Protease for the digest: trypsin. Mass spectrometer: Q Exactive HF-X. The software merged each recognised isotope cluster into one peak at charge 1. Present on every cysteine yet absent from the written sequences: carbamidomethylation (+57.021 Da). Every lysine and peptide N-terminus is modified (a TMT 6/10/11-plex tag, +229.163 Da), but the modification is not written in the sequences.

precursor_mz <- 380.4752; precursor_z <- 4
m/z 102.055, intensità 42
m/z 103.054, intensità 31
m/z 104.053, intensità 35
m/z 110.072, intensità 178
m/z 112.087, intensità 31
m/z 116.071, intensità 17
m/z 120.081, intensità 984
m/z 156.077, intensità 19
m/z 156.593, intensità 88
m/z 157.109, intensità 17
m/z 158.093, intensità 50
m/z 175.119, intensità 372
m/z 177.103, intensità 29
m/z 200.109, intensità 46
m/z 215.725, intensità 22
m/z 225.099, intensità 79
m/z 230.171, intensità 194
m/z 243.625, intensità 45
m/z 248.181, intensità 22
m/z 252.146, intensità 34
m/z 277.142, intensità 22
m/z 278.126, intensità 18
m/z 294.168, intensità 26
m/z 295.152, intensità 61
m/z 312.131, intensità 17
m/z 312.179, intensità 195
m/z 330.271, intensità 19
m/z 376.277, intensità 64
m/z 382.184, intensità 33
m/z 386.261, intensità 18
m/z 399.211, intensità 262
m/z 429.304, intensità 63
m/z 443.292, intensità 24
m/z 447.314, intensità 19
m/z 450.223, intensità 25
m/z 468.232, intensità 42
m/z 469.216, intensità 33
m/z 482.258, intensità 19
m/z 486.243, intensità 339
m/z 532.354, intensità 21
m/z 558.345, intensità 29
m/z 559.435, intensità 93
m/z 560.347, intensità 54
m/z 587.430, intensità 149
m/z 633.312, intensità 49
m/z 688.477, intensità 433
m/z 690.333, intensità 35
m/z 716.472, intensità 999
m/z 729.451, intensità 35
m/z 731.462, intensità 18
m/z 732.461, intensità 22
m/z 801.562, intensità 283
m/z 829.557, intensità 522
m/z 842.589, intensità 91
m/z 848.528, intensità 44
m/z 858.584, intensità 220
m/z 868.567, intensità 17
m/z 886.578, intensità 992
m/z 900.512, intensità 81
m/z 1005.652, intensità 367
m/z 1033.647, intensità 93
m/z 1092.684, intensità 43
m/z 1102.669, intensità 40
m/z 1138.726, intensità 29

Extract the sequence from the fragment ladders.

Precursor m/z 380.4752 at 4+ works out to 1517.872 Da neutral mass.

y series, reading in from the C-terminus, initial value water plus a proton (19.018):
y1 175.119: +156.101 = R
y2 312.179: +137.060 = H
y3 399.211: +87.032 = S
y4 486.243: +87.032 = S
y5 633.312: +147.069 = F
y6 690.333: +57.021 = G
What is left from the last y ion to MH+: 828.55 = a gap, not read here

b series, read from the N-terminus, starting from a proton (1.007):
b1 587.430: +586.423 = K(+229.16) with the terminal +229.16
b2 716.472: +129.042 = E
b3 829.557: +113.085 = L/I
b4 886.578: +57.021 = G
b5 1033.647: +147.069 = F

Assigned peptide KELGFSSHR, theoretical mass 1517.872 Da. The ladders do not distinguish L from I.

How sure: almost certain
Peak assignments:
* 716.472 = b2
* 886.578 = b4
* 120.081 = imm(F)
* 829.557 = b3
* 688.477 = a2
* 175.119 = y1
* 1005.652 = a5
* 486.243 = y4
* 801.562 = a3
* 399.211 = y3
* 858.584 = a4
* 312.179 = y2
* 230.171 = intact tag
* 110.072 = imm(H)
* 587.430 = b1
* 1033.647 = b5
* 559.435 = a1
* 156.593 = y2++
* 225.099 = internal SH
* 295.152 = y2-NH3
* 158.093 = y1-NH3
* 633.312 = y5
* 200.109 = y3++
* 243.625 = y4++
* 102.055 = imm(E)
* 468.232 = y4-H2O
* 1102.669 = b6-H2O
* 690.333 = y6
* 382.184 = y3-NH3
* 469.216 = y4-NH3
* 112.087 = imm(R-NH3)
* 294.168 = y2-H2O
* 312.131 = internal SSH
* 157.109 = y1-H2O
* 868.567 = b4-H2O